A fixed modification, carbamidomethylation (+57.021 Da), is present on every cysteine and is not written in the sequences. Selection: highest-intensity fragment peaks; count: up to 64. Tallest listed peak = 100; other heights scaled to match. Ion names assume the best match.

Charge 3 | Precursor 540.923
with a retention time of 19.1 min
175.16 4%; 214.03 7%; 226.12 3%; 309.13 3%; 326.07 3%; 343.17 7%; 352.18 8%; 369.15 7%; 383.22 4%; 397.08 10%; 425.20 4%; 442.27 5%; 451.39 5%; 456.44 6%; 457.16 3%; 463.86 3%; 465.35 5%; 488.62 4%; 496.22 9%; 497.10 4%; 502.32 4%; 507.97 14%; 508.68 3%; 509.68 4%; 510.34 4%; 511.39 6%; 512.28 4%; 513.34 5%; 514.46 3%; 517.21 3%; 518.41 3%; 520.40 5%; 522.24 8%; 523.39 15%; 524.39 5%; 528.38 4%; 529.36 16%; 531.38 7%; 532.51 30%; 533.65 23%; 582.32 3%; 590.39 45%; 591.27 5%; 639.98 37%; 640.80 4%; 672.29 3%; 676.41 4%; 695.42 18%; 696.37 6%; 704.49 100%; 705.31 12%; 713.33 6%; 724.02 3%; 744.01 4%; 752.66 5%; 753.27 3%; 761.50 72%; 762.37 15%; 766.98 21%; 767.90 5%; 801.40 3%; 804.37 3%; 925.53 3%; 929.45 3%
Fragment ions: 175.16 is y1, 383.22 is y3, 672.29 is y5, 801.40 is y6, 929.45 is y7, 465.35 is y7²⁺, 590.39 is y9²⁺, 639.98 is y10²⁺, 704.49 is y11²⁺, 761.50 is y12²⁺, 507.97 is y12³⁺, 214.03 is b2, 343.17 is b3, 442.27 is b4, 695.42 is y11-H2O²⁺
Sequence: VNEVLHQECEHAR (confident, 99%)
Modifications: only the fixed ones
Elemental formula: C66H105N23O23S
Share of listed intensity explained: 50%
Measured neutral mass: 1619.747 Da

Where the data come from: Taxonomy: Mycobacterium tuberculosis variant bovis BCG. Conditions of this sample: strain: BCG; material: membrane vesicles; extract: SDS-PAGE in-gel tryptic digest. The protease here was trypsin. Source instrument: LTQ Orbitrap Velos Pro. The fragment scans are low resolution (about ±0.5 m/z).